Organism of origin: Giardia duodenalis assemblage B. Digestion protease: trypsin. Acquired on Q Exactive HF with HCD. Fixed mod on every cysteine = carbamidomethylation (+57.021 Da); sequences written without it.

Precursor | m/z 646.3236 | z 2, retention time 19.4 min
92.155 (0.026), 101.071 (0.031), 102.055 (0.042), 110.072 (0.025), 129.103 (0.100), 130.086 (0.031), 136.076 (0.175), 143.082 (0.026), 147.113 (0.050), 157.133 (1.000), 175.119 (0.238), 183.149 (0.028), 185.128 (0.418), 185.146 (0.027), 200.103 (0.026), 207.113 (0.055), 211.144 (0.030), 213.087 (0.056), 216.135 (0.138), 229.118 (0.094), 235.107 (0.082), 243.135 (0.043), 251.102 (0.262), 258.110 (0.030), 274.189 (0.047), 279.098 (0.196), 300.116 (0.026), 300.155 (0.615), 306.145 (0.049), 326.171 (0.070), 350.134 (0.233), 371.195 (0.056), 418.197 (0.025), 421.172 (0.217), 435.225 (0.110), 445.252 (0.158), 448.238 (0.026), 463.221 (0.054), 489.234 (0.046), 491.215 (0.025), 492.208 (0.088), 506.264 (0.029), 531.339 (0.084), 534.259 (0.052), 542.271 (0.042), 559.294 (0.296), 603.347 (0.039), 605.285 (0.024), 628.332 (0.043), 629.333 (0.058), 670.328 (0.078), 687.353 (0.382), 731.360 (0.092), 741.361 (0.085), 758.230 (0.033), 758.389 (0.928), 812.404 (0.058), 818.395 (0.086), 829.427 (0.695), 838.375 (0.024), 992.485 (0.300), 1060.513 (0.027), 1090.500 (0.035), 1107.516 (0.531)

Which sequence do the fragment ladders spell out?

In neutral form, the 2+ precursor at m/z 646.3236 has a mass of 1290.633 Da.

y ions, from the C-terminus, starting at water plus a proton (19.018):
y1 175.119: +156.101 = R
y2 274.189: +99.070 = V
y4 445.252: +171.063 = a gap that may be G + N (this step gives no order)
y5 559.294: +114.042 = N
y6 687.353: +128.059 = Q
y7 758.389: +71.036 = A
y8 829.427: +71.038 = A
y9 992.485: +163.058 = Y
y10 1107.516: +115.031 = D
Whole peptide (MH+) minus the last y ion: 184.12 = a gap that may be A + L/I (this step gives no order)

Start at 1.007 (a proton) and follow the b series from the N-terminus:
b2 185.128: +184.121 = a gap that may be A + L/I (this step gives no order)
b3 300.155: +115.027 = D
b4 463.221: +163.066 = Y
b5 534.259: +71.038 = A

Partial sequence: <gap 184.121>DYAAQN<gap 171.063>VR.

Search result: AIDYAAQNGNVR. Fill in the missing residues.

AI accounts for the 184.121 gap (calc. 184.121).
GN accounts for the 171.063 gap (calc. 171.064).
Whole peptide: calculated 1290.632 Da, measured 1290.633.

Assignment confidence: 0.99
Assignments:
m/z 175.119: y1
m/z 274.189: y2
m/z 445.252: y4
m/z 559.294: y5
m/z 687.353: y6
m/z 758.389: y7
m/z 829.427: y8
m/z 992.485: y9
m/z 1107.516: y10
m/z 185.128: b2
m/z 300.155: b3
m/z 463.221: b4
m/z 534.259: b5
m/z 542.271: y5-NH3
m/z 670.328: y6-NH3
m/z 741.361: y7-NH3
m/z 812.404: y8-NH3
m/z 1090.500: y10-NH3
m/z 157.133: a2
m/z 435.225: a4
m/z 506.264: a5
m/z 143.082: int AA
m/z 200.103: int AQ
m/z 207.113: int YA-CO
m/z 229.118: int ID
m/z 235.107: int YA
m/z 251.102: int DY-CO
m/z 279.098: int DY
m/z 306.145: int YAA
m/z 350.134: int DYA
m/z 421.172: int DYAA
m/z 101.071: Imm-Q
m/z 136.076: Imm-Y